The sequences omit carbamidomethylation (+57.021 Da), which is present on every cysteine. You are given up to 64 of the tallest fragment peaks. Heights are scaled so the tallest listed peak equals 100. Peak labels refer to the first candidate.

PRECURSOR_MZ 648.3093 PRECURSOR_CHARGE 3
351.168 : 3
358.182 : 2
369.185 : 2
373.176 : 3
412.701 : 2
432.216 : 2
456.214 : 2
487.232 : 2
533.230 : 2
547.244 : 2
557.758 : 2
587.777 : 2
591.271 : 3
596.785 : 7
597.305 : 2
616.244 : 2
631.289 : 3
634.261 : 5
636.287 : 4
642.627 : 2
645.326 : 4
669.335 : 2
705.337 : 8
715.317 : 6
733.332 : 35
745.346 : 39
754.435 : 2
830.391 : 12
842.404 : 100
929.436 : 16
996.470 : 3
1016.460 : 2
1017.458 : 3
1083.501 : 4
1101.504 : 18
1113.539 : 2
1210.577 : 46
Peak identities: 432.22 [y3+], 547.24 [y4+], 745.35 [y6+], 373.18 [y6++], 842.40 [y7+], 929.44 [y8+], 1016.46 [y9+], 1113.54 [y10+], 1210.58 [y11+], 487.23 [b5+], 634.26 [b6+], 733.33 [b7+], 830.39 [b8+], 1101.50 [b11+], 412.70 [y7-H2O++], 456.21 [y8-H2O++], 596.79 [y11-H2O++], 616.24 [b6-H2O+], 669.34 [b7-CH4SO+], 715.32 [b7-H2O+], 996.47 [b10-H2O+], 1083.50 [b11-H2O+], 705.34 [a7+], 642.63 [p-NH3+++]
Best match: AAGWTM[+15.9949]VPPSSPPTDEQR
Reliability: firm
Modified residues: oxidation on M6
Chemical formula: C83H127N23O29S
From protein: Elicitin (P43SY_003512, A0AAD5L9D0)
Measured neutral mass: 1941.906 Da

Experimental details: Taxonomy: Pythium sp. PV So7. Experimental condition: strain: Pi-S; material: cell-free culture filtrate; medium: Sabouraud dextrose broth; time: 7 days; treatment: 37 °C (body temperature). enzyme=trypsin. MS instrument: Bruker Daltonics micrOTOF series.